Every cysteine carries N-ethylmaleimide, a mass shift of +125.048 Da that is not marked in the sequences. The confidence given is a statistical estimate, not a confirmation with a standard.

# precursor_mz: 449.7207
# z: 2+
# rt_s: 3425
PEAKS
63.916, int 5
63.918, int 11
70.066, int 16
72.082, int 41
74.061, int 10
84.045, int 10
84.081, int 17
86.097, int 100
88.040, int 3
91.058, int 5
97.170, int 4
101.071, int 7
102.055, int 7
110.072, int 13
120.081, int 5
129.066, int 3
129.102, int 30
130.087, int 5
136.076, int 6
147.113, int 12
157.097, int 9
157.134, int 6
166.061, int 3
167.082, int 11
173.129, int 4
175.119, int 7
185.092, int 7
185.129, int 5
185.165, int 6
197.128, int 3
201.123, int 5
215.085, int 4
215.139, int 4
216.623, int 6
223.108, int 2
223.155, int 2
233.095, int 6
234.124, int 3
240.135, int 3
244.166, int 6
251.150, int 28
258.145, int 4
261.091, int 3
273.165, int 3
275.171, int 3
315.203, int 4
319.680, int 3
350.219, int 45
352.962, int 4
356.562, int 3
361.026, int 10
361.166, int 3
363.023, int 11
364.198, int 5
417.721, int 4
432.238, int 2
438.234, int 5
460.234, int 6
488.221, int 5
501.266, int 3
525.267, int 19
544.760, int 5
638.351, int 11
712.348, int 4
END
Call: EMLSYQK 0.98
Mods: none; Calculated mass: 897.4266 Da; Backbone bonds with an ion: 5 of 6; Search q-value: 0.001; Protein match: RE24907p (Saf-B, Q8IGV1); Position in protein: 569-575; Protein's organism: Drosophila melanogaster; Stretches of unproven order: E1-M2
Assigned peaks:
84.045 imm E-H2O
84.081 imm K-NH3
86.097 imm L/I
101.071 imm Q
102.055 a1+
129.102 y1-H2O+
130.087 y1-NH3+
136.076 imm Y
147.113 y1+
233.095 a2+
258.145 y2-NH3+
261.091 b2+
275.171 y2+
319.680 y5++
438.234 y3+
525.267 y4+
638.351 y5+

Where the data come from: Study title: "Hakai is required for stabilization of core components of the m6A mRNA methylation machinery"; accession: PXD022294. Sampled organism(s): Drosophila melanogaster. Peptides were generated by digestion with trypsin. Spectra were recorded on Q Exactive Plus using HCD fragmentation.